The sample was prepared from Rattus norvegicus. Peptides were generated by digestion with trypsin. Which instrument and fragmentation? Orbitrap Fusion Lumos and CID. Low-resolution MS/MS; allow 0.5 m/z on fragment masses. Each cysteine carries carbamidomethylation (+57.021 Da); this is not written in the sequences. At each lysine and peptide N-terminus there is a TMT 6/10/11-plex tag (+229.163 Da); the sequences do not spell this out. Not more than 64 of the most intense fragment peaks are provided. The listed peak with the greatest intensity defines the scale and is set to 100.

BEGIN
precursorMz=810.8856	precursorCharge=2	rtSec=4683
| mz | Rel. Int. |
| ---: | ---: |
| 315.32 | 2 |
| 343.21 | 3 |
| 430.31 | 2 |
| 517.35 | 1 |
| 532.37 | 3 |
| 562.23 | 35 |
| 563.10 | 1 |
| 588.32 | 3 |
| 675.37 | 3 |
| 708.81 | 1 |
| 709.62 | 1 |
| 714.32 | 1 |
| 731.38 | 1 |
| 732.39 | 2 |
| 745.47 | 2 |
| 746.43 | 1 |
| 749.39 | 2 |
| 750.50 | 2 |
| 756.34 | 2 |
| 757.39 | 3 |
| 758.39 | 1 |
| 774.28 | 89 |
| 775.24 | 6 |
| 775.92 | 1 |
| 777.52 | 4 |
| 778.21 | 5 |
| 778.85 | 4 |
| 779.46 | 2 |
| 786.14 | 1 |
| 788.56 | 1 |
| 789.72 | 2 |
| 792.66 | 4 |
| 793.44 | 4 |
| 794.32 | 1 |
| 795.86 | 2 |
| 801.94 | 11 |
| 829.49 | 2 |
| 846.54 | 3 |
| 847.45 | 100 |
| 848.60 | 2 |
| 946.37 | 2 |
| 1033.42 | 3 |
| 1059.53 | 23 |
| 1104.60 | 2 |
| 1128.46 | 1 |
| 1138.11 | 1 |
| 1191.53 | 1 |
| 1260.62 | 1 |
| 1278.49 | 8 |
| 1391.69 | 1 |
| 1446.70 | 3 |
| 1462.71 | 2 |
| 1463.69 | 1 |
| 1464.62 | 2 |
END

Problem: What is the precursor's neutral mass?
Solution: Neutral mass: 1619.757 Da; formula: (m/z − 1.00728) × 2.

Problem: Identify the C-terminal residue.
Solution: R (arginine).

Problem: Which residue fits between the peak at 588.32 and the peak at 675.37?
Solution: Observed 87.05, residue mass 87.03, matched to serine (S).

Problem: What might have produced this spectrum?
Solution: ISSASGDPDSGGGER
Posterior probability: 99%

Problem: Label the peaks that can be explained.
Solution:
y6+ 562.23
y8+ 774.28
y11+ 1033.42
y14+ 1278.49
b1+ 343.21
b2+ 430.31
b4+ 588.32
b5+ 675.37
b7+ 847.45
b9+ 1059.53
b14+ 1446.70
y8-NH3+ 757.39
a1+ 315.32
parent-H2O++ 801.94
y6+ iso1 563.10
y8-NH3+ iso1 758.39
y8+ iso1 775.24
b7+ iso1 848.60

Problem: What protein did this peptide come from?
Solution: Transmembrane protein with metallophosphoesterase domain (Tmppe, A0A8I6A1H4), residues 307 to 321.

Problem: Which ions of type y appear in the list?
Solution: y6, y8, y11 and y14.

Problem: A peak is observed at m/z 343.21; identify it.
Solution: m/z: 343.21 | Ion: b1+ | Description: the first residue (I), charge 1+